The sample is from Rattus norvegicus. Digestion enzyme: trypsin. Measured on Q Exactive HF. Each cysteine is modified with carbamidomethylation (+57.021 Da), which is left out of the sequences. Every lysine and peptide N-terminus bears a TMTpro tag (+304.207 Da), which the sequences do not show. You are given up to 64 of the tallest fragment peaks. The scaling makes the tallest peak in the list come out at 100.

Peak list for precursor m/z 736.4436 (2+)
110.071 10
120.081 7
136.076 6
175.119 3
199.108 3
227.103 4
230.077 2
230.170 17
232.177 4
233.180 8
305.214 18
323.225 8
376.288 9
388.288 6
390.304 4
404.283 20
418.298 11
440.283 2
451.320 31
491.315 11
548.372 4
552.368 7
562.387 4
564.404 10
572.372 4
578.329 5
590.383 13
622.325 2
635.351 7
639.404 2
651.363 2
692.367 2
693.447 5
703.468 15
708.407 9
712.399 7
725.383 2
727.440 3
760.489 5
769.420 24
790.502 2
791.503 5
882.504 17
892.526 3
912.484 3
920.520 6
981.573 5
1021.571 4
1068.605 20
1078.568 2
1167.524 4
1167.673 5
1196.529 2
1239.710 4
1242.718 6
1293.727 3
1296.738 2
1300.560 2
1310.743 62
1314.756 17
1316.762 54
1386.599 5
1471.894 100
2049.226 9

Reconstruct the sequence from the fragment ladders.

The precursor at m/z 736.4436, charge 2+, has a neutral mass of 1470.873 Da.

y-ion ladder, read starting at the C-terminus, from H2O plus a proton (19.018):
y1 451.320: +432.302 = K(+304.21)
y2 552.368: +101.048 = T
y3 712.399: +160.031 = C(+57.02)
y4 769.420: +57.021 = G
y5 882.504: +113.084 = L/I
y6 981.573: +99.069 = V
y7 1068.605: +87.032 = S
Final y -> MH+: 403.27 = V with the terminal +304.21

b ions, from the N-terminus, starting at a proton (1.007):
b1 404.283: +403.276 = V with the terminal +304.21
b2 491.315: +87.032 = S
b3 590.383: +99.068 = V
b4 703.468: +113.085 = L/I
b5 760.489: +57.021 = G
b6 920.520: +160.031 = C(+57.02)
b7 1021.571: +101.051 = T
Taking water and the last b ion from MH+ leaves 432.30 = K(+304.21)

This spectrum was matched to VSVLGCTK, which has a computed mass of 1470.873 Da. Telling L from I takes more than these masses.

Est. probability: 99%
Fragment assignments:
305.214  intact tag
376.288  a1
404.283  b1
451.320  y1
491.315  b2
552.368  y2
562.387  a3
572.372  b3-H2O
590.383  b3
703.468  b4
712.399  y3
727.440  parent-H2O²⁺
760.489  b5
769.420  y4
882.504  y5
892.526  a6
920.520  b6
981.573  y6
1021.571  b7
1068.605  y7